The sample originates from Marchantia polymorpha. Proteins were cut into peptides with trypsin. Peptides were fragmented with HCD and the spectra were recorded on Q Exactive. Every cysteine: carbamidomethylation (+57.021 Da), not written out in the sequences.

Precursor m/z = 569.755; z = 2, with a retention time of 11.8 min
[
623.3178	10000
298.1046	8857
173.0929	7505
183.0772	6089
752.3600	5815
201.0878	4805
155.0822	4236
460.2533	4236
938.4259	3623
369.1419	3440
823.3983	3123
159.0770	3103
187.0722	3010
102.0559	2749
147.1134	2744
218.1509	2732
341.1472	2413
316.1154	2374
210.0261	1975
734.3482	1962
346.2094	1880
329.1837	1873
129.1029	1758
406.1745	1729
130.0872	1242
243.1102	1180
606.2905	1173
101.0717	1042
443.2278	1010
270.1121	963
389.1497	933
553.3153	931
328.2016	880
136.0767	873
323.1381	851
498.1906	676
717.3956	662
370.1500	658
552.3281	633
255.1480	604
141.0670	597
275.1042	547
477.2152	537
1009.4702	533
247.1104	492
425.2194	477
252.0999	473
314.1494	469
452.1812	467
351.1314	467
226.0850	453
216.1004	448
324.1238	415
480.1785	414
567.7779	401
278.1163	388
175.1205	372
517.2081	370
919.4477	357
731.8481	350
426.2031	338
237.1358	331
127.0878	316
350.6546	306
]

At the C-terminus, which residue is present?
It is lysine (K).

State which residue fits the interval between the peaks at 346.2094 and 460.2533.
Gap of 114.0439 observed, consistent with residue mass 114.0429 for asparagine (N).

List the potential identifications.
EADAEYNQAK, near certain

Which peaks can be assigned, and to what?
immonium Q (101.0717), a1 (102.0559), y1-H2O (129.1029), y1-NH3 (130.0872), immonium Y (136.0767), y1 (147.1134), int AD-CO (159.0770), a2 (173.0929), b2-H2O (183.0772), int AD (187.0722), b2 (201.0878), y2 (218.1509), int NQ (243.1102), int YN (278.1163), b3-H2O (298.1046), int NQA (314.1494), b3 (316.1154), y3-H2O (328.2016), y3-NH3 (329.1837), y3 (346.2094), b4-H2O (369.1419), int YNQ (406.1745), y4-NH3 (443.2278), y4 (460.2533), b5-H2O (498.1906), y5-NH3 (606.2905), y5 (623.3178), y6-H2O (734.3482), y6 (752.3600), y7 (823.3983), y8 (938.4259), y9 (1009.4702)

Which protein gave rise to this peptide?
Uncharacterized protein (Mp_4g05140, A0AAF6B6J3), residues 406 to 415.

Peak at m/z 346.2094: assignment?
What appears at m/z 346.2094 is y3, namely the last 3 residues (QAK), charge 1+.

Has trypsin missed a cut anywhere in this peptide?
Zero missed sites.